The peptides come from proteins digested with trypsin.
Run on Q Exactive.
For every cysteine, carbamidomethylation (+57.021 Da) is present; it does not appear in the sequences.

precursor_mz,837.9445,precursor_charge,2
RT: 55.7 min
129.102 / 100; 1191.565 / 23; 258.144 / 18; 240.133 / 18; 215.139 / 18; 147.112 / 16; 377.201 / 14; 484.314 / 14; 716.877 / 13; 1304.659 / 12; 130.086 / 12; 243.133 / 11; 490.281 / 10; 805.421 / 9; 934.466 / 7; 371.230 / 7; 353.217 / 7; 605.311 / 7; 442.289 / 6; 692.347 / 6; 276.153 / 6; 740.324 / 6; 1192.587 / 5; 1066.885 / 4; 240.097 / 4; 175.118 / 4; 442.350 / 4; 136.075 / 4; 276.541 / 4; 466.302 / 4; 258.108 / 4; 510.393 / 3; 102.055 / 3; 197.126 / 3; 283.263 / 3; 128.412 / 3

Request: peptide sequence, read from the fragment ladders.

From precursor m/z 837.9445 and charge 2+, the neutral mass comes to 1673.874 Da.

Stepping through the y ions from the C-terminus, beginning from water plus a proton (19.018):
y1 147.112: +128.094 = K
y2 276.153: +129.041 = E
y3 377.201: +101.048 = T
y4 490.281: +113.080 = L/I
y5 605.311: +115.030 = D
y6 692.347: +87.036 = S
y7 805.421: +113.074 = L/I
y8 934.466: +129.045 = E
y10 1191.565: +257.099 = a gap (could be A + W, or C(+57.02) + P, or E + Q, in either order)
y11 1304.659: +113.094 = L/I
From the last y ion to the whole peptide (MH+): 370.22 = an unresolved gap

The b ladder begins at 1.007 (a proton) and is read from the N-terminus:
b2 243.133: +242.126 = a gap (could be E + L/I, or K + N, in either order)
b3 371.230: +128.097 = K
b4 484.314: +113.084 = L/I

Sequence with mass gaps: [242.126]KL[257.099]ELSDLTEK. Mass does not tell L from I, so L stands for either.

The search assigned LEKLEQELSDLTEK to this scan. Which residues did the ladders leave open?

LE accounts for the 242.126 gap (calc. 242.127).
EQ accounts for the 257.099 gap (calc. 257.101).
Calculated mass 1673.872 Da; observed 1673.874 Da.

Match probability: 99%
Ions assigned: 129.102 y1-H2O+; 1191.565 y10+; 258.144 y2-H2O+; 215.139 a2+; 147.112 y1+; 377.201 y3+; 484.314 b4+; 716.877 y12++; 1304.659 y11+; 130.086 y1-NH3+; 243.133 b2+; 490.281 y4+; 805.421 y7+; 934.466 y8+; 371.230 b3+; 353.217 b3-H2O+; 605.311 y5+; 692.347 y6+; 276.153 y2+; 240.097 EQ-H2O internal; 466.302 b4-H2O+; 258.108 EQ internal; 102.055 E immonium